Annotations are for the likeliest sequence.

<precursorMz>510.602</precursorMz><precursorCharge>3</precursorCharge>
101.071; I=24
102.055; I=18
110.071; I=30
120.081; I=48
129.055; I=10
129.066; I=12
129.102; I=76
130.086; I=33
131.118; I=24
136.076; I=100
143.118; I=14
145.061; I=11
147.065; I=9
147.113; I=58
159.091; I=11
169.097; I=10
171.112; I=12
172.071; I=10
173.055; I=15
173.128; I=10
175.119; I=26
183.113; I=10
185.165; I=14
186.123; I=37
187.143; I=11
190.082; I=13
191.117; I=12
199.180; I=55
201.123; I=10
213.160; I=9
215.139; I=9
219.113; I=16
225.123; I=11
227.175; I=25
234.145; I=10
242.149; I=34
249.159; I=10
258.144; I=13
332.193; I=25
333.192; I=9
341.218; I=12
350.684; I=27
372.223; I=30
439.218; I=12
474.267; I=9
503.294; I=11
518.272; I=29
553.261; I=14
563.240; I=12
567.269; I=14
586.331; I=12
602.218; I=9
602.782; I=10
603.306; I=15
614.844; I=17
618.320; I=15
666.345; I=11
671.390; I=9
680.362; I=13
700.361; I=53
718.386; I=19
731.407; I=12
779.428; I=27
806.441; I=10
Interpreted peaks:
y1	147.113
y5	553.261
y6	666.345
y10^2+	567.269
y11^2+	602.782
b2	227.175
y1-H2O	129.102
y1-NH3	130.086
y2-H2O	258.144
a2	199.180
E immonium	102.055
H immonium	110.071
Y immonium	136.076
What it could be:
1. ILVATDNHLGYGEK, probability 90%
Modifications: none | Share of listed intensity explained: 35% | Neutral mass: 1528.784 Da | Order taken from the database: T5-H8, G10-E13

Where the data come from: This sample is of Drosophila melanogaster origin. Protein cleavage by trypsin. Spectra from Q Exactive, fragmentation method HCD.